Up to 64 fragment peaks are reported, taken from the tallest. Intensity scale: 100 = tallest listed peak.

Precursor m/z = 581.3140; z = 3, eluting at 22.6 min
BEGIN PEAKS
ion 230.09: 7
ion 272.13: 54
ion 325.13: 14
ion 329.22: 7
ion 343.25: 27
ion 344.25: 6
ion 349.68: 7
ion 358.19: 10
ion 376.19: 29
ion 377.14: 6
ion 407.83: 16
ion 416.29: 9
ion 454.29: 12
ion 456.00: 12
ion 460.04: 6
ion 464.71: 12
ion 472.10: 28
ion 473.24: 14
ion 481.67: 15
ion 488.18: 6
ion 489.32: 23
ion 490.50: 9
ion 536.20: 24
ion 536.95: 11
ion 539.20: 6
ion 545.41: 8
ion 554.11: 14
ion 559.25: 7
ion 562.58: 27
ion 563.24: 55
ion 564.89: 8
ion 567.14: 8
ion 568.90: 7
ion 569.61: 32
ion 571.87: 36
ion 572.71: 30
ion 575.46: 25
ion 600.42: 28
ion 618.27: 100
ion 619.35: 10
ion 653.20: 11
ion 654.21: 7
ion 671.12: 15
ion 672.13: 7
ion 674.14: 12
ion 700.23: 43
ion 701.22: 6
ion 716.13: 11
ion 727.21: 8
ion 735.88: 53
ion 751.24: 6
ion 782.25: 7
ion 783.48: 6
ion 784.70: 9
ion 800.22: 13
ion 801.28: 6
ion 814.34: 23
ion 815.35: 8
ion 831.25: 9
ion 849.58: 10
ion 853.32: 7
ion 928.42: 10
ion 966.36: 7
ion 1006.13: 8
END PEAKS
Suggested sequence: [TMT6plex]-TSSIPVQEAQEAPR (secure)
Molecular formula: C71[13C]4H125N20[15N]O26
Calculated mass: 1740.9209 Da
Share of listed intensity explained: 54%
Protein: Uncharacterized protein C6orf132 (C6orf132, Q5T0Z8)
Protein's organism: Homo sapiens
Explained peaks: b4 618.27 | y2 272.13 | b12++ 735.88 | b11++ 700.23 | b9++ 571.87 | y5 or b4-H2O 600.42 | y4 472.10 | y3 343.25 | y10++ or b9-H2O++ 562.58 | prec-H2O+++ 575.46 | b8++ 536.20 | b6 814.34 | y6 671.12 | y3-H2O 325.13 | y7 800.22 | y8++ 464.71 | y6-H2O 653.20 | y8 928.42 | b13++ 784.70 | b6 iso1 815.35 | y7-H2O 782.25 | y6 iso1 672.13 | y7 iso1 801.28

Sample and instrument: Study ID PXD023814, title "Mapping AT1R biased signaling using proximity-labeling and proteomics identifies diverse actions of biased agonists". The sample comes from Homo sapiens. Sample conditions: material: cells (streptavidin-enriched proximity-labeled proteins); genotype: doxycycline-inducible AT1R-APEX overexpression; extract: biotin-streptavidin enrichment; method: TMT multiplexed labeling, Orbitrap. Proteins were digested with trypsin. The technique used to fragment the peptides was CID. The fragment scans are low resolution (about ±0.5 m/z).